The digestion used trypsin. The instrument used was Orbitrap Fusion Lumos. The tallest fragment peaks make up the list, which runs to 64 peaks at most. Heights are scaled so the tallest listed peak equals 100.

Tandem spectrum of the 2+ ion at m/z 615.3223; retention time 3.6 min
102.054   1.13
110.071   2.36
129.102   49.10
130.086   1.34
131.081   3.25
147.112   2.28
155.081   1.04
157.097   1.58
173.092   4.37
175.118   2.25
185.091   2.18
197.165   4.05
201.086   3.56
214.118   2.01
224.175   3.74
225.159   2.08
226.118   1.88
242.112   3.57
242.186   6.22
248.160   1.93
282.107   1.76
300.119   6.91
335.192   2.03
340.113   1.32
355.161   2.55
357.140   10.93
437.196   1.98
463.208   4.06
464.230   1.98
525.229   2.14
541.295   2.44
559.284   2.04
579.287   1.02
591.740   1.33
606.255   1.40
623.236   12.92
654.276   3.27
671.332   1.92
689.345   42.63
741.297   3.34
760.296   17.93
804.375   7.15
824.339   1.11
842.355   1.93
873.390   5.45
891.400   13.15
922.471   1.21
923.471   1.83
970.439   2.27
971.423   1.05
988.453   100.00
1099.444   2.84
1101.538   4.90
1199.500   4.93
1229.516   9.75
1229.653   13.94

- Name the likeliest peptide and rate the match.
  KLPSDPQESTK
Match confidence: near certain, 99%

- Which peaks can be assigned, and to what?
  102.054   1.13 imm(E)
110.071   2.36 ?
129.102   49.10 y_1-H2O
130.086   1.34 y_1-NH3
131.081   3.25 ?
147.112   2.28 y_1
155.081   1.04 ?
157.097   1.58 int(PS-CO)
173.092   4.37 ?
175.118   2.25 ?
185.091   2.18 int(PS)
197.165   4.05 ?
201.086   3.56 ?
214.118   2.01 ?
224.175   3.74 b_2-H2O
225.159   2.08 b_2-NH3
226.118   1.88 int(PQ)
242.112   3.57 ?
242.186   6.22 b_2
248.160   1.93 y_2
282.107   1.76 int(PSD-H2O)
300.119   6.91 int(PSD)
335.192   2.03 y_3
340.113   1.32 ?
355.161   2.55 int(PQE)
357.140   10.93 ?
437.196   1.98 y_8-H2O++
463.208   4.06 ?
464.230   1.98 y_4
525.229   2.14 int(PSDPQ)
541.295   2.44 b_5
559.284   2.04 ?
579.287   1.02 ?
591.740   1.33 ?
606.255   1.40 ?
623.236   12.92 ?
654.276   3.27 ?
671.332   1.92 y_6-H2O
689.345   42.63 y_6
741.297   3.34 ?
760.296   17.93 ?
804.375   7.15 y_7
824.339   1.11 ?
842.355   1.93 ?
873.390   5.45 y_8-H2O
891.400   13.15 y_8
922.471   1.21 ?
923.471   1.83 ?
970.439   2.27 y_9-H2O
971.423   1.05 y_9-NH3
988.453   100.00 y_9
1099.444   2.84 ?
1101.538   4.90 y_10
1199.500   4.93 ?
1229.516   9.75 ?
1229.653   13.94 ?

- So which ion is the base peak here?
  The identity of the m/z 988.453 peak is y_9: the last 9 residues (PSDPQESTK), charge 1+.

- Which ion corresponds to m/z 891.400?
  Peak m/z 891.400 -> y_8: the last 8 residues (SDPQESTK), charge 1+.

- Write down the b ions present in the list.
  b2 and b5.

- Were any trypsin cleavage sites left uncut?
  The sequence shows 1: after K1.